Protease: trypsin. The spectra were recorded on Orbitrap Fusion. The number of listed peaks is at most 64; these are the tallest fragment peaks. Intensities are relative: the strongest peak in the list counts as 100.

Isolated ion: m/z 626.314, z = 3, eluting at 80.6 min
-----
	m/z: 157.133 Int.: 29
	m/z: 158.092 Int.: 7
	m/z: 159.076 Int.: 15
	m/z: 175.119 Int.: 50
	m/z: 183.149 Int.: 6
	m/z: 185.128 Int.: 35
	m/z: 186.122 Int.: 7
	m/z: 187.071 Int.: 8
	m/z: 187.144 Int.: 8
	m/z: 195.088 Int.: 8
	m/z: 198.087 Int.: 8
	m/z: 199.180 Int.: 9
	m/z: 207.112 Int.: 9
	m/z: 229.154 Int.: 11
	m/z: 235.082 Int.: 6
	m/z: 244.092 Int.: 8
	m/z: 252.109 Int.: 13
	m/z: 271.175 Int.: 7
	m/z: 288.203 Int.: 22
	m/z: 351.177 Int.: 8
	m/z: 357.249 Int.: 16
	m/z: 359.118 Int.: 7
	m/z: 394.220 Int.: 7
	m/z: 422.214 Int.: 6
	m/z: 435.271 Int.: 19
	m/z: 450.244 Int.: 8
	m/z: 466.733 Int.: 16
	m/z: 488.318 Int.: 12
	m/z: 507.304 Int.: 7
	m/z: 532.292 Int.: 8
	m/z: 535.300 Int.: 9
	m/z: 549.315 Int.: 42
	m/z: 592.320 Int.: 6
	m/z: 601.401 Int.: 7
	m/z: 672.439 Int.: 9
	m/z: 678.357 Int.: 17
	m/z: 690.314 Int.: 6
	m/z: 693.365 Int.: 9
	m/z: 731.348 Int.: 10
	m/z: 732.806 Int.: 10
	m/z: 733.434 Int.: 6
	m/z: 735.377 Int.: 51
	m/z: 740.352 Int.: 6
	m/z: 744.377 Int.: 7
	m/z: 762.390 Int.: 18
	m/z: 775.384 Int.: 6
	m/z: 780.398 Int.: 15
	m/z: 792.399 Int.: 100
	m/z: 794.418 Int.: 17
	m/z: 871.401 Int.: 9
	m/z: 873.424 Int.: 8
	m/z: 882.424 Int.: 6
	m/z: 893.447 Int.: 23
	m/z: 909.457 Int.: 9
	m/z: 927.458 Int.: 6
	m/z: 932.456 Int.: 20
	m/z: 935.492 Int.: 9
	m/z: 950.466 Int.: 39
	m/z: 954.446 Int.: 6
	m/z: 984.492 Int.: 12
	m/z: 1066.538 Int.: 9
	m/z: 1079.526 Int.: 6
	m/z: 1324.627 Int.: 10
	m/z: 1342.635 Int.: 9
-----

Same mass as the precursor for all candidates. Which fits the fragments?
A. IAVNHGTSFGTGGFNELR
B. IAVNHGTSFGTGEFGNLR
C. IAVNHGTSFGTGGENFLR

Result: C, IAVNHGTSFGTGGENFLR. Totals of matched b and y ions: 17 for A, 16 for B and 19 for C.

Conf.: 99%
Labelled peaks: 792.399: y7; 735.377: y6; 175.119: y1; 549.315: y4; 950.466: y9; 185.128: b2; 157.133: a2; 893.447: y8; 288.203: y2; 932.456: y9-18; 435.271: y3; 762.390: b8-18; 678.357: y5; 466.733: y9-18^2; 780.398: b8; 159.076: internal-GT; 252.109: internal-NH; 984.492: b10; 1324.627: y13-18; 731.348: y14-18^2; 693.365: b7; 535.300: b5; 1342.635: y13; 909.457: b9-18; 873.424: y17-18^2; 195.088: internal-HG; 351.177: internal-VNH; 187.071: internal-GE; 244.092: internal-EN; 532.292: y4-17; 271.175: y2-17; 158.092: y1-17; 507.304: a5; 882.424: y17^2; 592.320: b6; 1079.526: y10-18; 422.214: internal-AVNH; 927.458: b9; 740.352: y14^2